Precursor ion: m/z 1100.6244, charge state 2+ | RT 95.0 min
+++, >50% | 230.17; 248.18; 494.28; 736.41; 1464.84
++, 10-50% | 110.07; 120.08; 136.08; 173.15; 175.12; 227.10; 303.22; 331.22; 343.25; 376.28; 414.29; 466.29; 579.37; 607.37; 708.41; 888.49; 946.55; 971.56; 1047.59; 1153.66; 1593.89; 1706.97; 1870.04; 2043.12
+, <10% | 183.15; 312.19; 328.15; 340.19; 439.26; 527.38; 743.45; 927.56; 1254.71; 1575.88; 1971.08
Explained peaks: 175.12 -> y1 +R | 927.56 -> y8 | 1153.66 -> y10 +PE | 1254.71 -> y11 +T | 1464.84 -> y13 +PL | 1593.89 -> y14 +E | 1706.97 -> y15 +I | 1870.04 -> y16 +Y | 331.22 -> b1 +(tmt)-T | 494.28 -> b2 +Y | 607.37 -> b3 +I | 736.41 -> b4 +E | 946.55 -> b6 +PL | 1047.59 -> b7 +T | 1575.88 -> y14-H2O | 303.22 -> a1 | 466.29 -> a2 | 579.37 -> a3 | 708.41 -> a4 | 227.10 -> int(EP) | 312.19 -> int(PLT) | 328.15 -> int(TPE) | 340.19 -> int(IEP) | 439.26 -> int(PELV) | 136.08 -> imm Y | 230.17 -> intact tag
Best hit: (tmt)-TYIEPLTPELVAQVIER
Confidence: 99%
Modified residues: a TMT 6/10/11-plex tag on the N-terminus
Elemental formula: C98[13C]4H167N22[15N]O30
Share of listed intensity explained: 73%
Bond coverage: 8 of 16
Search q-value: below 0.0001
Neutral mass: 2199.234 Da
Order taken from the database: P5-L6, P8-E9, L10-E16

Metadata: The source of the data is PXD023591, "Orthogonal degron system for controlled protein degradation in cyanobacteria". The material is from Synechococcus elongatus PCC 7942 = FACHB-805. Recorded for this sample: strain: PCC 7942; method: TMT labelling, nanoLC-MS/MS Q Exactive HF-X, HCD DDA; mixed conditions: uninduced, 2 h induced, 4 h induced degron system (3 replicates each). Proteins were digested with trypsin.